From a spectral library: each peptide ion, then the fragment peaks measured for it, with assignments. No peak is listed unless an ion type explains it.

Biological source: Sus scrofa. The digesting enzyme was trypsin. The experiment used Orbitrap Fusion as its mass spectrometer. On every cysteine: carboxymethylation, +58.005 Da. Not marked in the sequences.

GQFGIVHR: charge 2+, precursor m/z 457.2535
101.07	6	imm(Q)
110.07	14	imm(H)
120.08	24	imm(F)
158.09	5	a(2)
169.06	58	b(2)-NH3
175.12	60	y(1)
186.09	73	b(2)
262.67	5	y(4)²⁺
291.18	7	y(5)²⁺
312.18	22	y(2)
316.13	4	b(3)-NH3
333.16	5	b(3)
364.71	24	y(6)²⁺
373.15	6	b(4)-NH3
411.25	57	y(3)
420.23	16	y(7)-NH3²⁺
524.33	20	y(4)
581.35	100	y(5)
711.39	9	y(6)-NH3
728.42	91	y(6)
Posterior probability: 99%

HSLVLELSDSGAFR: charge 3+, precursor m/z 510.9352
173.13	14	internal SL-CO
175.07	4	internal SD-CO
175.12	12	y(1)
201.12	10	internal SL
203.07	8	internal SD
215.14	5	internal LE-CO
225.10	7	b(2)
243.13	8	internal LE
338.18	11	b(3)
340.19	5	b(6)²⁺
361.17	5	y(7)-H2O²⁺
393.23	7	y(3)
437.25	35	b(4)
450.25	27	y(4)
532.32	8	b(5)-H2O
537.28	67	y(5)
550.34	31	b(5)
635.29	5	y(6)-NH3
645.33	6	y(12)-NH3²⁺
652.31	49	y(6)
661.37	14	b(6)-H2O
679.38	100	b(6)
721.33	18	y(7)-H2O
739.34	80	y(7)
792.46	13	b(7)
852.42	19	y(8)
981.46	6	y(9)
Posterior probability: 99%